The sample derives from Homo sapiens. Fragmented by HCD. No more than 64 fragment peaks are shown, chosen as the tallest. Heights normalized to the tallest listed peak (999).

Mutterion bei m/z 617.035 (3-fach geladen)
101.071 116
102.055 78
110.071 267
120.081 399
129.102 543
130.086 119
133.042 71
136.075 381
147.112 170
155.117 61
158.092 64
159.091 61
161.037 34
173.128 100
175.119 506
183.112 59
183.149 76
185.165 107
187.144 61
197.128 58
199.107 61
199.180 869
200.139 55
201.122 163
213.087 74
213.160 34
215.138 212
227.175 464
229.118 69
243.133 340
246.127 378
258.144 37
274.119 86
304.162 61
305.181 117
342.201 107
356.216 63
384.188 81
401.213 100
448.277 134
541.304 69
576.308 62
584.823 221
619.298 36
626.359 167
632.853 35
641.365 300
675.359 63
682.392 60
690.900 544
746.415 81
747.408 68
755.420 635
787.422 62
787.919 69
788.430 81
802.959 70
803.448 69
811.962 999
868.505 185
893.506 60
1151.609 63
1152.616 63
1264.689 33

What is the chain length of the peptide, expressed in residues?
It has 16 residues.

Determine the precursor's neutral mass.
In daltons, 1848.083, from (m/z − 1.00728) × 3.

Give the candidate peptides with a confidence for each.
LLLEVISGERLPKPER (confidence 0.99)

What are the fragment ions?
* 102.055 = Imm-E
* 158.092 = y1-NH3
* 173.128 = internal-IS-CO
* 175.119 = y1
* 183.112 = internal-IS-H2O
* 185.165 = internal-VI-CO
* 199.180 = a2
* 201.122 = internal-IS
* 213.160 = internal-VI
* 215.138 = internal-LE-CO
* 227.175 = b2
* 229.118 = internal-EV
* 243.133 = internal-LE
* 258.144 = internal-ISG
* 304.162 = y2
* 342.201 = internal-LEV
* 356.216 = internal-LLE
* 384.188 = y3-NH3
* 401.213 = y3
* 448.277 = y7++
* 541.304 = y9++
* 576.308 = y10-NH3++
* 584.823 = y10++
* 626.359 = y5
* 632.853 = y11-NH3++
* 641.365 = y11++
* 682.392 = y12-NH3++
* 690.900 = y12++
* 746.415 = y13-H2O++
* 755.420 = y13++
* 802.959 = y14-H2O++
* 803.448 = y14-NH3++
* 811.962 = y14++
* 868.505 = y15++
* 1151.609 = y10-NH3
* 1152.616 = y10-NH3 M+1
* 1264.689 = y11-NH3

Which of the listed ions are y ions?
y1, y2, y3, y5, y7, y9, y10, y11, y12, y13, y14 and y15.

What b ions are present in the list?
b2.

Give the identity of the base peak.
m/z 811.962 represents y14++, namely the last 14 residues (LEVISGERLPKPER), charge 2+.